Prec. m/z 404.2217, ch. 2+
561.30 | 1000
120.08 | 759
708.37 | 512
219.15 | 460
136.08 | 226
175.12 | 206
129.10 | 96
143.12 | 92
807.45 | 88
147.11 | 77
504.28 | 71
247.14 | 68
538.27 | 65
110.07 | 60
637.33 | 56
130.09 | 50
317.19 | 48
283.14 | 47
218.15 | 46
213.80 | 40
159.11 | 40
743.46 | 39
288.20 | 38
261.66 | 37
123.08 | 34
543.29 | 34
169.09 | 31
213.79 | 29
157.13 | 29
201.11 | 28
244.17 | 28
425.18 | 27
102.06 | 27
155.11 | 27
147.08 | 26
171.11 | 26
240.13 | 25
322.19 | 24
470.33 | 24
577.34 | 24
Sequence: VFGSLER 0.95
Chemical formula: C36H58N10O11; Calculated mass: 806.4287 Da; Error: +0.2 ppm; Matched intensity: 67%; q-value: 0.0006; Protein: Maternal embryonic leucine zipper kinase (MELK, Q14680); Taxon: Homo sapiens; Residues the ladder does not order: G3-L5
Matched peaks: 175.12 is y1 +R, 561.30 is y5, 708.37 is y6 +F, 247.14 is b2 +VF, 504.28 is b5 +GSL, 543.29 is y5-18, 219.15 is a2, 102.06 is imm E, 120.08 is imm F

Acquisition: This sample is of Homo sapiens origin. Experimental condition: strain: U2OS; material: cell lysate pull-down (bound fraction); extract: nanotrap immunoprecipitation. Digest: trypsin. The peptides were measured on Q Exactive HF. Fragments with a clear isotope pattern were recalculated as singly charged ions.